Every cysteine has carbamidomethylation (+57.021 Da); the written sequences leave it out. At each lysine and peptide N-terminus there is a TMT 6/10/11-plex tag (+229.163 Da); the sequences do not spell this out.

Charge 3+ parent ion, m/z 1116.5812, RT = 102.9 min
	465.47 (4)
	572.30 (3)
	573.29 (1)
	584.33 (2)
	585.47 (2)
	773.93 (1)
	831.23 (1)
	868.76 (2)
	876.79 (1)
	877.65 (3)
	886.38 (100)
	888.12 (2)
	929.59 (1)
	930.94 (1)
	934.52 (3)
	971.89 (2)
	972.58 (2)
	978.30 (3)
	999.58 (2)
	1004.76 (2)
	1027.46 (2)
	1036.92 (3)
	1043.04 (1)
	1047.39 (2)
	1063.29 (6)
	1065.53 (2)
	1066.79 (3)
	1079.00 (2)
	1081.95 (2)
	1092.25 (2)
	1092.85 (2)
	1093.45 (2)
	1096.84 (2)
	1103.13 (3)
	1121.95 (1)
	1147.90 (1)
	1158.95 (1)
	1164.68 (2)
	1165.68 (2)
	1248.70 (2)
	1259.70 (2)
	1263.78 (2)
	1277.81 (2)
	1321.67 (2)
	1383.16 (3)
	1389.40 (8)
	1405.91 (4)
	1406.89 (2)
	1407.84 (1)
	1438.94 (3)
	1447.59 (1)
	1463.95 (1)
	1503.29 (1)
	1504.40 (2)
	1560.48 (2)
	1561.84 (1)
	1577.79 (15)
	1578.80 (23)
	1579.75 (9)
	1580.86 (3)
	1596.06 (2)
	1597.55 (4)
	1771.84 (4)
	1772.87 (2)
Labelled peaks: 572.30 -> y5 | 465.47 -> y6^2 | 886.38 -> y14^2 | 971.89 -> y16^2 | 1164.68 -> b8 | 1277.81 -> b9 | 1405.91 -> b10 | 1577.79 -> b12 | 934.52 -> y15-H2O^2 | 1047.39 -> b7-H2O | 1578.80 -> b25-NH3^2 or b25-H2O^2 | 1165.68 -> b8 iso1 | 1406.89 -> b10 iso1
Call: LLQSCFSVLQGDPQAASEEEKPTAQR - 90%
PTMs: only the fixed ones | Theoretical neutral mass: 3346.7233 Da | Error: -0.5 ppm | Explained intensity: 58% | Cleavages seen: 6 of 25 | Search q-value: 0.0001 | Organism: Mus musculus | Order taken from the database: L1-V8, G11-D12, P13-E20, P22-R26

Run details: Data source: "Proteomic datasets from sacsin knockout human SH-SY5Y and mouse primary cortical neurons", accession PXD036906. Organism: Mus musculus. Protease: trypsin. Fragmentation: CID. Fragment m/z values are accurate only to about 0.5.